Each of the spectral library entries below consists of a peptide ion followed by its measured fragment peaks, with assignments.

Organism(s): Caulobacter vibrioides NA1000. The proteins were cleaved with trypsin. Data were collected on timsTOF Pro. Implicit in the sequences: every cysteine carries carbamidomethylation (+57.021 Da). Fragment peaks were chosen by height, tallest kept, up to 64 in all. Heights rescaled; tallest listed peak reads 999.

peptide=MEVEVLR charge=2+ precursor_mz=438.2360
x: 201.121; int: 14
x: 229.115; int: 37
x: 231.122; int: 12
x: 233.093; int: 125; annotation: a2
x: 253.167; int: 13
x: 261.091; int: 68; annotation: b2
x: 271.177; int: 72; annotation: y2-NH3
x: 288.201; int: 71; annotation: y2
x: 312.150; int: 16
x: 313.690; int: 11
x: 325.135; int: 12
x: 328.183; int: 28
x: 328.192; int: 23
x: 340.149; int: 38; annotation: internal EVE-H2O
x: 358.161; int: 55; annotation: internal EVE
x: 360.150; int: 10
x: 361.164; int: 11
x: 370.244; int: 54; annotation: y3-NH3
x: 387.272; int: 155; annotation: y3
x: 388.261; int: 10
x: 388.285; int: 10
x: 411.220; int: 21
x: 498.302; int: 61; annotation: y4-H2O
x: 499.286; int: 20; annotation: y4-NH3
x: 516.279; int: 18
x: 516.315; int: 493; annotation: y4
x: 525.294; int: 14
x: 552.306; int: 13
x: 598.357; int: 19; annotation: y5-NH3
x: 601.405; int: 23
x: 615.382; int: 999; annotation: y5
x: 702.413; int: 12
x: 726.420; int: 112; annotation: y6-H2O
x: 727.392; int: 23; annotation: y6-NH3
x: 744.424; int: 527; annotation: y6
x: 746.448; int: 16
x: 754.416; int: 48
How sure: 0.99